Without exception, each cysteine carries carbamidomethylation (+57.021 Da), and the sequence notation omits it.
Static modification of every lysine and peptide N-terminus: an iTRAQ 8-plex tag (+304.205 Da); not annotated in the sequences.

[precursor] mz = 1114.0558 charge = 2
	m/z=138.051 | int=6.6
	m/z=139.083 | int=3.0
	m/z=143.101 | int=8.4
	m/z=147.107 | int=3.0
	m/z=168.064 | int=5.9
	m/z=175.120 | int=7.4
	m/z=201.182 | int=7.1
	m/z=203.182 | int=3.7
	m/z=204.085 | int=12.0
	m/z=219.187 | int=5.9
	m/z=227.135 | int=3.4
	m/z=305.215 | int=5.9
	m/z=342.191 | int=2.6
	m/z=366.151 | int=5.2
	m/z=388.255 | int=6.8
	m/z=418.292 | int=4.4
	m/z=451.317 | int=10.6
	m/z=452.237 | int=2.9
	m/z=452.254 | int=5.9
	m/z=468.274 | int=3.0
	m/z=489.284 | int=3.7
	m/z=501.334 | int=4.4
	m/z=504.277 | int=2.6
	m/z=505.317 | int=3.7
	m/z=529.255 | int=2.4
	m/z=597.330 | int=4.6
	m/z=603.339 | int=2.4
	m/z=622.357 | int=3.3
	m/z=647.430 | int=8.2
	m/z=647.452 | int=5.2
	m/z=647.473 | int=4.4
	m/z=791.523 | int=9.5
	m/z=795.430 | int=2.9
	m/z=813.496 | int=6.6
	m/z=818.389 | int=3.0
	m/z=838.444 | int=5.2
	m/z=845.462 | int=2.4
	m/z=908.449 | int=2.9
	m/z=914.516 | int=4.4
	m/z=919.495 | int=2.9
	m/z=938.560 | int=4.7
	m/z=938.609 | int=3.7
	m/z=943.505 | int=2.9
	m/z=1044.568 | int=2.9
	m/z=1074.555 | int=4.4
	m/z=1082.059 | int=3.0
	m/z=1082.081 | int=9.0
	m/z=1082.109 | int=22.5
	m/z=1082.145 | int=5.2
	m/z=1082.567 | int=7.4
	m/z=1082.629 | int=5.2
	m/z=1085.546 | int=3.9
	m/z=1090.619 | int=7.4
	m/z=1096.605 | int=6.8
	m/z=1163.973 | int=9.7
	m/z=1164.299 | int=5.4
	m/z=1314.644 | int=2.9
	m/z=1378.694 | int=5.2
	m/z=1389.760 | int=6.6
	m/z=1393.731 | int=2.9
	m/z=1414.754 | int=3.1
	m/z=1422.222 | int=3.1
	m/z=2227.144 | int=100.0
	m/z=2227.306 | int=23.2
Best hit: M[+15.9949]IGTDAFQETPIVEVTR - probable, 90%
Modified residues: oxidation on M1
Chemical formula: C90[13C]7H159N24[15N]O32S
Calculated mass: 2226.1509 Da
Mass error: -24.2 ppm
Share of listed intensity explained: 12%
Neutral mass: 2226.097 Da
Stretches of unproven order: I2-G3, T4-D5, A6-E9, P11-I12, E14-T16
Identified fragments:
	m/z=138.051 | int=6.6 | annotation=?
	m/z=139.083 | int=3.0 | annotation=?
	m/z=143.101 | int=8.4 | annotation=?
	m/z=147.107 | int=3.0 | annotation=?
	m/z=168.064 | int=5.9 | annotation=?
	m/z=175.120 | int=7.4 | annotation=y1
	m/z=201.182 | int=7.1 | annotation=?
	m/z=203.182 | int=3.7 | annotation=?
	m/z=204.085 | int=12.0 | annotation=?
	m/z=219.187 | int=5.9 | annotation=?
	m/z=227.135 | int=3.4 | annotation=?
	m/z=305.215 | int=5.9 | annotation=tag ion
	m/z=342.191 | int=2.6 | annotation=?
	m/z=366.151 | int=5.2 | annotation=?
	m/z=388.255 | int=6.8 | annotation=?
	m/z=418.292 | int=4.4 | annotation=?
	m/z=451.317 | int=10.6 | annotation=?
	m/z=452.237 | int=2.9 | annotation=?
	m/z=452.254 | int=5.9 | annotation=b1
	m/z=468.274 | int=3.0 | annotation=?
	m/z=489.284 | int=3.7 | annotation=?
	m/z=501.334 | int=4.4 | annotation=b2-CH4SO
	m/z=504.277 | int=2.6 | annotation=y4
	m/z=505.317 | int=3.7 | annotation=?
	m/z=529.255 | int=2.4 | annotation=?
	m/z=597.330 | int=4.6 | annotation=?
	m/z=603.339 | int=2.4 | annotation=y5
	m/z=622.357 | int=3.3 | annotation=b3
	m/z=647.430 | int=8.2 | annotation=?
	m/z=647.452 | int=5.2 | annotation=?
	m/z=647.473 | int=4.4 | annotation=?
	m/z=791.523 | int=9.5 | annotation=?
	m/z=795.430 | int=2.9 | annotation=?
	m/z=813.496 | int=6.6 | annotation=y7
	m/z=818.389 | int=3.0 | annotation=?
	m/z=838.444 | int=5.2 | annotation=b5
	m/z=845.462 | int=2.4 | annotation=?
	m/z=908.449 | int=2.9 | annotation=?
	m/z=914.516 | int=4.4 | annotation=y8
	m/z=919.495 | int=2.9 | annotation=?
	m/z=938.560 | int=4.7 | annotation=?
	m/z=938.609 | int=3.7 | annotation=?
	m/z=943.505 | int=2.9 | annotation=?
	m/z=1044.568 | int=2.9 | annotation=?
	m/z=1074.555 | int=4.4 | annotation=?
	m/z=1082.059 | int=3.0 | annotation=?
	m/z=1082.081 | int=9.0 | annotation=?
	m/z=1082.109 | int=22.5 | annotation=?
	m/z=1082.145 | int=5.2 | annotation=?
	m/z=1082.567 | int=7.4 | annotation=?
	m/z=1082.629 | int=5.2 | annotation=?
	m/z=1085.546 | int=3.9 | annotation=?
	m/z=1090.619 | int=7.4 | annotation=?
	m/z=1096.605 | int=6.8 | annotation=?
	m/z=1163.973 | int=9.7 | annotation=?
	m/z=1164.299 | int=5.4 | annotation=?
	m/z=1314.644 | int=2.9 | annotation=?
	m/z=1378.694 | int=5.2 | annotation=?
	m/z=1389.760 | int=6.6 | annotation=y12
	m/z=1393.731 | int=2.9 | annotation=?
	m/z=1414.754 | int=3.1 | annotation=?
	m/z=1422.222 | int=3.1 | annotation=?
	m/z=2227.144 | int=100.0 | annotation=?
	m/z=2227.306 | int=23.2 | annotation=?

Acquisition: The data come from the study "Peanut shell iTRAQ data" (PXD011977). The origin of the sample is Arachis hypogaea. Conditions of this sample: run type: fraction series; material: shell; extract: high-pH reversed-phase peptide fraction; itraq channels: mixed treatment conditions. Enzyme: trypsin. Note that the instrument was TripleTOF 5600.